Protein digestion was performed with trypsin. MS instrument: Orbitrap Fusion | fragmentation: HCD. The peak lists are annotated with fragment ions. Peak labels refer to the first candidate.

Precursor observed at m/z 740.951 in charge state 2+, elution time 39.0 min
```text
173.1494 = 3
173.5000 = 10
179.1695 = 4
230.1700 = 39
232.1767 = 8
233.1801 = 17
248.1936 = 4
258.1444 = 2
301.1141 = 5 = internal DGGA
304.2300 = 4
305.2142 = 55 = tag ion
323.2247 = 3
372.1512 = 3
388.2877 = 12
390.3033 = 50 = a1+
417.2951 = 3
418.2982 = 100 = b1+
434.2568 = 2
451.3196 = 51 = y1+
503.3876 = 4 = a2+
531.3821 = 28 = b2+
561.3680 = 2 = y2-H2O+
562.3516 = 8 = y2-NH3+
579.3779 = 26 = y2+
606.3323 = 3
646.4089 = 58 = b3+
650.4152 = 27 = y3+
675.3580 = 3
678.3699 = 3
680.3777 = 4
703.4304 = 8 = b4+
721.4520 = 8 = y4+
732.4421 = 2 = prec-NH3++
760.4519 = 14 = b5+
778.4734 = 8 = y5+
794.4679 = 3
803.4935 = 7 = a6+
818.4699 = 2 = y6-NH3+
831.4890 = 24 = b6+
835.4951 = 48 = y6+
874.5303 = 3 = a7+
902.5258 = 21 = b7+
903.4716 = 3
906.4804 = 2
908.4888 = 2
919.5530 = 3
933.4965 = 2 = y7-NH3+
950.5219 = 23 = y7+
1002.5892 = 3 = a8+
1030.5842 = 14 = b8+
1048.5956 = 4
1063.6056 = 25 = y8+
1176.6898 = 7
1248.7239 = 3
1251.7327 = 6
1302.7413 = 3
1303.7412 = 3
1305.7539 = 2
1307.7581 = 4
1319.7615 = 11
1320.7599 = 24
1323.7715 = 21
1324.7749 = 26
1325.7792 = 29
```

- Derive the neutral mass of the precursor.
  Take the m/z, subtract 1.00728, multiply what remains by 2, and you get 1479.887 Da.

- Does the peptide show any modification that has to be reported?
  Yes, specifically a TMTpro tag on the N-terminus and a TMTpro tag on K9.

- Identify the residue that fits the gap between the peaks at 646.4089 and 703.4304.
  Taking the difference yields 57.0215, in agreement with glycine (G), residue mass 57.0215.

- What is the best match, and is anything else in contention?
  [+304.2071]-IIDGGAAQK[+304.2071], confident

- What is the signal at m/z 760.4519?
  m/z 760.4519 is b5+: the first 5 residues (IIDGG), charge 1+.

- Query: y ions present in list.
  y1, y2, y3, y4, y5, y6, y7 and y8.

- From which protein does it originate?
  Disks large homolog 2 (Dlg2, Q63622), residues 227 to 235.